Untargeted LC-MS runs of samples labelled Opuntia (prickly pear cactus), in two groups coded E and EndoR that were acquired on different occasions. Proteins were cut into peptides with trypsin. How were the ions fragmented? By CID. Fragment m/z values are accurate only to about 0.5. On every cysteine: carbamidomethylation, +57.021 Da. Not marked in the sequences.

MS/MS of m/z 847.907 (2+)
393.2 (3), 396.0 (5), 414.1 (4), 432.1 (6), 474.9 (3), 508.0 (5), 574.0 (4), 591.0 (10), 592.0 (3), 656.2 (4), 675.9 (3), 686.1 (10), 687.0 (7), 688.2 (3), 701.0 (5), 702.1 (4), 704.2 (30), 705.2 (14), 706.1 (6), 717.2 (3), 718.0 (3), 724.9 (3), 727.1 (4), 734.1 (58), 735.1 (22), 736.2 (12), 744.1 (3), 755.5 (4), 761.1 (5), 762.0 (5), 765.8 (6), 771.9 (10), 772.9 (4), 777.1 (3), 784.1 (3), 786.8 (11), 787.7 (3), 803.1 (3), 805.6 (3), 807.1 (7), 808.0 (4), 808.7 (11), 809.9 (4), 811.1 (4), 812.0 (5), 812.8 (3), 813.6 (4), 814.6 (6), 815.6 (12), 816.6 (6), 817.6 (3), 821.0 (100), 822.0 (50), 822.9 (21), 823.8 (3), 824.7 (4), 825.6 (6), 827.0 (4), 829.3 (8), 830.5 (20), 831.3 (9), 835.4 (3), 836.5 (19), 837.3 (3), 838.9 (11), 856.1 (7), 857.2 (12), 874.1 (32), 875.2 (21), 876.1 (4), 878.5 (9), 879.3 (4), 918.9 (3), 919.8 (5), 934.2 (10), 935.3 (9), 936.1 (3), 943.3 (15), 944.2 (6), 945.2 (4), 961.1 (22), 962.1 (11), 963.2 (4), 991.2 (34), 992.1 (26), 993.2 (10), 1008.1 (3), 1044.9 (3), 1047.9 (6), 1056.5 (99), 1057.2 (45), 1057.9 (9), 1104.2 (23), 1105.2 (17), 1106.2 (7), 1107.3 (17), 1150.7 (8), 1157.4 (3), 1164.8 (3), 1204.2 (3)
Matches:
- FDTQVLGLSPEDAM(ox)R (0.99)
Share of listed intensity explained: 50%; Bond coverage: 6 of 14; Residues whose order the peaks leave open: F1-V5, P10-E11, D12-R15
What each peak is:
y4+: 508.0
y6+: 734.1
y7+: 821.0
y8+: 934.2
y9+: 991.2
y10+: 1104.2
b5+: 591.0
b6+: 704.2
b7+: 761.1
b8+: 874.1
b9+: 961.1
y7-H2O+: 803.1
b4-NH3+: 474.9
b5-NH3+: 574.0
b6-H2O+: 686.1
b7-NH3+: 744.1
b8-H2O+: 856.1
b8-NH3+: 857.2
b9-H2O+: 943.3
precursor-H2O++: 838.9
b5+ isotope: 592.0
b6+ isotope: 705.2
y6+ isotope: 735.1
y7+ isotope: 822.0
b8+ isotope: 875.2
b9+ isotope: 962.1
y9+ isotope: 992.1
y10+ isotope: 1105.2